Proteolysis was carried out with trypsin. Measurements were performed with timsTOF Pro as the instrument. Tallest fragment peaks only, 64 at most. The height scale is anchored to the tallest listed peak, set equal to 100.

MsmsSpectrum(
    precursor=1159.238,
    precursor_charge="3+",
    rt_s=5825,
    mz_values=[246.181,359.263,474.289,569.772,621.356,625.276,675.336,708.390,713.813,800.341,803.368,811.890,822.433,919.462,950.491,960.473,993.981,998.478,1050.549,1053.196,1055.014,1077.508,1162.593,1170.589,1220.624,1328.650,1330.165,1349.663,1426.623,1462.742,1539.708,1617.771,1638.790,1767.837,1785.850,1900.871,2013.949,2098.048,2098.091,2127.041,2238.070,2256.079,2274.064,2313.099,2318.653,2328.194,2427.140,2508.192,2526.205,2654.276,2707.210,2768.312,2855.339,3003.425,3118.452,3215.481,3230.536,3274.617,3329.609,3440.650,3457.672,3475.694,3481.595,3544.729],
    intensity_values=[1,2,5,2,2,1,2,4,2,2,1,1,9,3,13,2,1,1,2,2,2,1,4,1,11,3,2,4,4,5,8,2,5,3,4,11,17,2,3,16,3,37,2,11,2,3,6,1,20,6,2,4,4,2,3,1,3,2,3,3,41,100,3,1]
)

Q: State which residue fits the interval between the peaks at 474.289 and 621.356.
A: Delta = 147.067; match: phenylalanine (F) (residue mass 147.068).

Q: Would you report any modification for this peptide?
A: Nope.

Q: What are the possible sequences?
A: TMSPAHSSPQLSSDIVFDILEGNVQNSFDIVK
Assignment confidence: 99%
Not ruled out: none

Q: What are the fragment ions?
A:
- 246.181: y2
- 359.263: y3
- 474.289: y4
- 621.356: y5
- 708.390: y6
- 822.433: y7
- 950.491: y8
- 1220.624: y11
- 1349.663: y12
- 675.336: y12²⁺
- 1462.742: y13
- 919.462: y16²⁺
- 625.276: b6
- 1426.623: b14
- 713.813: b14²⁺
- 1539.708: b15
- 1638.790: b16
- 1785.850: b17
- 1900.871: b18
- 2013.949: b19
- 2127.041: b20
- 2256.079: b21
- 2313.099: b22
- 2427.140: b23
- 2526.205: b24
- 2654.276: b25
- 2768.312: b26
- 2855.339: b27
- 3230.536: b30
- 3329.609: b31
- 1330.165: y24-H2O²⁺
- 1767.837: b17-H2O
- 998.478: b19-H2O²⁺
- 1055.014: b20-H2O²⁺
- 2238.070: b21-H2O
- 2508.192: b24-H2O
- 3475.694: precursor